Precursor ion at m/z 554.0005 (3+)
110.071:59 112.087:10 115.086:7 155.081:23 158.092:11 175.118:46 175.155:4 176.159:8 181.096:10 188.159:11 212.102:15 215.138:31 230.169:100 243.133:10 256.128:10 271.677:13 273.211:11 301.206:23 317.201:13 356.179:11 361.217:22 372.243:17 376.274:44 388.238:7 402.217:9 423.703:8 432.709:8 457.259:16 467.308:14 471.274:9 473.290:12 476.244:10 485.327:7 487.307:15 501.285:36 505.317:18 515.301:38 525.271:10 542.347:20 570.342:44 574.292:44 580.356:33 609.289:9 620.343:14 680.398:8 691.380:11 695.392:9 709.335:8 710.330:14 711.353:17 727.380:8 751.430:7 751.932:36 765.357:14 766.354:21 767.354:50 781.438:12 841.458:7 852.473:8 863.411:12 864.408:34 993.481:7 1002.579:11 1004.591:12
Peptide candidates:
#1 (tmt)-AAEPEAEK(tmt)K(tmt), likely, 75%
#2 (tmt)-AAEPEAK(tmt)EK(tmt), long shot, 20%
The peaks leave doubt about the order of one residue pair.
Measured neutral mass: 1658.980 Da
Assignments under the best match:
| m/z | ion |
|---|---|
| 230.169 | whole tag |
| 273.211 | a1 |
| 301.206 | b1 |
| 372.243 | b2 |
| 376.274 | y1 |
| 467.308 | y4²⁺ |
| 473.290 | a3 |
| 501.285 | b3 |
| 580.356 | y6²⁺ |
| 680.398 | y8²⁺ |
| 727.380 | b5 |

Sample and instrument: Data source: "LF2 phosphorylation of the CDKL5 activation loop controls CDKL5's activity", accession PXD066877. Derived from Chlamydomonas reinhardtii. Recorded for this sample: method: TMT 6-plex, Q Exactive Plus. Digestion of the proteins employed trypsin. Precursors were fragmented using HCD.